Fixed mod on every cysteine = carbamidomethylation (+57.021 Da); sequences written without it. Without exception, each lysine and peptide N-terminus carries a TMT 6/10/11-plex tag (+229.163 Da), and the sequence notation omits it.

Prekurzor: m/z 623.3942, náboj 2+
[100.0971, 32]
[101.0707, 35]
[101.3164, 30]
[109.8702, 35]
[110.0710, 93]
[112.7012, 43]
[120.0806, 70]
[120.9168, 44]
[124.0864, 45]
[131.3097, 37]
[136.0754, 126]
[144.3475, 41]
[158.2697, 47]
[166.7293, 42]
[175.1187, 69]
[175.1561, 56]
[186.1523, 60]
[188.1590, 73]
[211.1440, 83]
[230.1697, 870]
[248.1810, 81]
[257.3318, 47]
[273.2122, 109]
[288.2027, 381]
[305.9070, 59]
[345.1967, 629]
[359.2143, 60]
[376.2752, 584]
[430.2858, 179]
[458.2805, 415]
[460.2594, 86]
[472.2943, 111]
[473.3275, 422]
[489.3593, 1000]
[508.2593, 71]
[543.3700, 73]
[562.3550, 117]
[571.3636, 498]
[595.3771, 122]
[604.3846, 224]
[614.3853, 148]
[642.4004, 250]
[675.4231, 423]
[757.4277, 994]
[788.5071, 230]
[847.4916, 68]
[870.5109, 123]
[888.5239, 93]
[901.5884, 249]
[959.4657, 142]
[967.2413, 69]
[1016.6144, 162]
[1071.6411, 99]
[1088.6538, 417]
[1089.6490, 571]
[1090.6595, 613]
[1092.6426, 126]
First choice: DLIADLK 99%
Mods: only the fixed ones | Elemental formula: C51[13C]8H102N10[15N]2O16 | Mass error: -0.6 ppm | Share of listed intensity explained: 58% | Cleavages seen: 6 of 6 | Source protein: Annexin (ANXA6, A0ABI7Y8N5) | Organism: Felis catus | Stretches of unproven order: none
Assignments: y2+ 489.3593, b5+ 757.4277, intact tag 230.1697, b1+ 345.1967, y1+ 376.2752, b3+ 571.3636, y4+ 675.4231, b2+ 458.2805, b4+ 642.4004, y6+ 901.5884, y5+ 788.5071, y3+ 604.3846, a2+ 430.2858, precursor-H2O++ 614.3853, b6+ 870.5109, a3+ 543.3700

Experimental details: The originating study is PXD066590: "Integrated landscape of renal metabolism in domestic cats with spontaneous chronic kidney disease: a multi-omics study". The sample originates from Felis catus. Sample conditions: material: kidney medulla. Peptides were produced with trypsin as the protease. Data were collected on Orbitrap Fusion Lumos.